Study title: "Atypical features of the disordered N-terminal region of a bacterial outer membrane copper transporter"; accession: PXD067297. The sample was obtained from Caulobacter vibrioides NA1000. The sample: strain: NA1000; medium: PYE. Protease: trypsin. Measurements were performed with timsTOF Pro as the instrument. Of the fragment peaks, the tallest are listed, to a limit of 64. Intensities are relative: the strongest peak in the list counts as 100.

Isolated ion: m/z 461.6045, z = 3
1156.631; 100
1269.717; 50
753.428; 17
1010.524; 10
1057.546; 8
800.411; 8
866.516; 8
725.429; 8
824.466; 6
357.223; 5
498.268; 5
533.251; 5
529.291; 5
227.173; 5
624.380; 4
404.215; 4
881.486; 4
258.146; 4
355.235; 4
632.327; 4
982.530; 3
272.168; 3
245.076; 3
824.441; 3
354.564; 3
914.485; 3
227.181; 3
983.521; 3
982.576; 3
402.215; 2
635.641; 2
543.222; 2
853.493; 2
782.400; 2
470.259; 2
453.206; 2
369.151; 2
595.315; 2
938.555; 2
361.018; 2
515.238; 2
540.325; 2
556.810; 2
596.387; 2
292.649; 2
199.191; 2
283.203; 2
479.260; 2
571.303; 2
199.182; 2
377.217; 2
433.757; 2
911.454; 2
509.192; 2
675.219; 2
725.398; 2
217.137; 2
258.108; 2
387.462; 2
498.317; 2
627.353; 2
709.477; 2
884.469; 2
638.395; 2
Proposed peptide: LIVTRPAVEAGEK
Confidence: 99%
Mods: none | Calculated mass: 1381.7929 Da | Share of listed intensity explained: 58% | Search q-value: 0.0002 | Species: Caulobacter vibrioides | Neutral mass: 1381.792 Da | Order not shown by the fragments: T4-R5, P6-A7, A10-K13
Annotated peaks: 1156.631 y11 | 1269.717 y12 | 1057.546 y10 | 800.411 y8 | 357.223 VTR internal | 533.251 y5 | 529.291 y10^2+ | 227.173 b2 | 404.215 y4 | 258.146 y2-H2O | 632.327 y6 | 782.400 y8-H2O | 515.238 y5-H2O | 199.182 a2 | 258.108 EAG internal